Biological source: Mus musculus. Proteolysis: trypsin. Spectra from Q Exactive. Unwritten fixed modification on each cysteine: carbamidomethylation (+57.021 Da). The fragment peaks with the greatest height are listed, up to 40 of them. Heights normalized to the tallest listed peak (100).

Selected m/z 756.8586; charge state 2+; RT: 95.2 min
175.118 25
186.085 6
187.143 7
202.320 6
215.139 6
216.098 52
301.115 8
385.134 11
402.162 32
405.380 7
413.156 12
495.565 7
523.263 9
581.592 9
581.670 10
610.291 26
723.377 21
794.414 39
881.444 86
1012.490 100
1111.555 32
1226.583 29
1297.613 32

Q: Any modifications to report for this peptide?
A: No reportable modification.

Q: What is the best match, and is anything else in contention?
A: {"TNADVMSALSQGYR": "99%"}

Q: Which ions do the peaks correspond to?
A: y(1) = 175.118 | internal NA = 186.085 | b(2) = 216.098 | internal NAD = 301.115 | b(4)-17 = 385.134 | b(4) = 402.162 | y(4) = 523.263 | y(5) = 610.291 | y(6) = 723.377 | y(7) = 794.414 | y(8) = 881.444 | y(9) = 1012.490 | y(10) = 1111.555 | y(11) = 1226.583 | y(12) = 1297.613

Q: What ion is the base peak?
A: The peak at m/z 1012.490 belongs to y(9), i.e. the last 9 residues (MSALSQGYR), charge 1+.

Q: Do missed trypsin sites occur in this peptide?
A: No missed cleavages.

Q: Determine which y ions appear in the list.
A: y1, y4, y5, y6, y7, y8, y9, y10, y11 and y12.

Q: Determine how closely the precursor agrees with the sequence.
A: The calculated m/z is 756.8592, so the error is -0.8 ppm.